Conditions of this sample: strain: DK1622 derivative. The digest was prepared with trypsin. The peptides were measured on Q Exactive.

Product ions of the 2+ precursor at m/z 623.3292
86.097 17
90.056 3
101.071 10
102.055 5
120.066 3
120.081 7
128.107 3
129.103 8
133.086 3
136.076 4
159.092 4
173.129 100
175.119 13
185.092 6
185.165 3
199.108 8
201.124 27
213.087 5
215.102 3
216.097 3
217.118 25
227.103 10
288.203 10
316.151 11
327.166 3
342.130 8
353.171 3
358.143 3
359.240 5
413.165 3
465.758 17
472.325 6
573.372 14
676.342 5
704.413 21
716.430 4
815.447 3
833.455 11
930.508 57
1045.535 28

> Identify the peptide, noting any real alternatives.
TVDPEMTLALR
Certainty: 0.99
Could also be: none

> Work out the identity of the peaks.
86.097 imm L/I | 102.055 imm E | 173.129 a2 | 175.119 y1 | 185.092 internal DP-28 | 199.108 internal PE-28 | 201.124 b2 | 213.087 internal DP | 215.102 internal VD | 227.103 internal PE | 288.203 y2 | 316.151 b3 | 342.130 internal DPE | 358.143 internal PEM | 359.240 y3 | 465.758 y8^2+ | 472.325 y4 | 573.372 y5 | 704.413 y6 | 815.447 y7-18 | 833.455 y7 | 930.508 y8 | 1045.535 y9

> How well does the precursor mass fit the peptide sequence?
+0.3 ppm, based on a calculated m/z of 623.3290.